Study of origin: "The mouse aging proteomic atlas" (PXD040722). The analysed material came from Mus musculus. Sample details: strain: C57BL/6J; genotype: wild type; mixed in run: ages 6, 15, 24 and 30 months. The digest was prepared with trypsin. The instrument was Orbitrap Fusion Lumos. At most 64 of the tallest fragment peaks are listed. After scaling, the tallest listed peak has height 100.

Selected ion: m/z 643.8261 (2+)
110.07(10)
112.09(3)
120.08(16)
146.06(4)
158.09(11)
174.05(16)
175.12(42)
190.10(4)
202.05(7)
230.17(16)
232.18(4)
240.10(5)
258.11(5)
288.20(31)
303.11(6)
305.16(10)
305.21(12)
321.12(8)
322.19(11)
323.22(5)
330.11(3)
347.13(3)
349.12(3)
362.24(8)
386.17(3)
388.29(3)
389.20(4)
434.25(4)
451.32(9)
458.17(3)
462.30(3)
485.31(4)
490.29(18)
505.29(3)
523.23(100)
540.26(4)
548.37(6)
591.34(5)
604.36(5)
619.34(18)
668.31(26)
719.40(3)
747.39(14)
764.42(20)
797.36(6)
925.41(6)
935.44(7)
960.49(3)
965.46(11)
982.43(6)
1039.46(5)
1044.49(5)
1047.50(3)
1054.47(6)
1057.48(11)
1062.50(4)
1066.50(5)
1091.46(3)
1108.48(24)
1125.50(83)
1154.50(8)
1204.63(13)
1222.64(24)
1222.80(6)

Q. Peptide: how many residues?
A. Residue count: 7.

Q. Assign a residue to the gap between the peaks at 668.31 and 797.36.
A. With a residue mass of 129.04, glutamate (E) matches the gap of 129.05.

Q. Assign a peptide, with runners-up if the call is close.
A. [TMTpro]-GQEQW[Dioxidation]FR
Certainty: very likely, 90%

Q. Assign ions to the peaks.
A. 523.23 [y3-NH3], 175.12 [y1], 668.31 [y4], 619.34 [b3], 490.29 [b2], 120.08 [immonium F], 747.39 [b4], 305.21 [whole tag], 322.19 [y2], 965.46 [b5], 158.09 [y1-NH3], 305.16 [y2-NH3], 362.24 [b1], 925.41 [y6], 797.36 [y5], 591.34 [a3], 240.10 [int. QE-H2O], 258.11 [int. QE], 540.26 [y3], 112.09 [immonium R-NH3], 719.40 [a4], 347.13 [int. QW[Dioxidation]], 386.17 [int. QEQ], 462.30 [a2]

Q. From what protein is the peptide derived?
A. H-2 class I histocompatibility antigen, D-B alpha chain (H2-D1, P01899), residues 93 to 99 (shared; other genes: 3).

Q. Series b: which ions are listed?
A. b1, b2, b3, b4 and b5.

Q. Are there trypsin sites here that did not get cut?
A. Zero.